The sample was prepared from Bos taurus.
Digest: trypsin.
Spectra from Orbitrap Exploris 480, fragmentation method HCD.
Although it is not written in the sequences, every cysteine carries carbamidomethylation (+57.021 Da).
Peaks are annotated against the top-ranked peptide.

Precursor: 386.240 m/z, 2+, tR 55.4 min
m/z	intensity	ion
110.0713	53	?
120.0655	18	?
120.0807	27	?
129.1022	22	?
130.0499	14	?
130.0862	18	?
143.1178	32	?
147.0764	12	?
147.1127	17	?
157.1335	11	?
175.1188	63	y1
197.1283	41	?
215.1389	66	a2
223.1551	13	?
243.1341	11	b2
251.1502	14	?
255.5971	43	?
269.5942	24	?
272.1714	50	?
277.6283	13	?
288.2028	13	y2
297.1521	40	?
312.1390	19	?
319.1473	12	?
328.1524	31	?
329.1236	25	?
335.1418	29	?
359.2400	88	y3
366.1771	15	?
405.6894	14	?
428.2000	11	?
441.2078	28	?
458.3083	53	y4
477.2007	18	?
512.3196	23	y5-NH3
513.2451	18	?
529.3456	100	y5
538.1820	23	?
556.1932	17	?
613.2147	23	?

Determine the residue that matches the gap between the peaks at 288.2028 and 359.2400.
The observed gap, 71.0372, agrees with the residue mass of alanine (A), 71.0371.

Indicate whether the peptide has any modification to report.
No modification to report.

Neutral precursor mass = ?
Multiplying (m/z − 1.00728) by 2 gives a neutral mass of 770.465 Da.

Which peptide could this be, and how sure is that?
1. ELAVAIR | near certain, 99%

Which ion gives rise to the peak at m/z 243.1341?
The peak at m/z 243.1341 is b2: the first 2 residues (EL), charge 1+.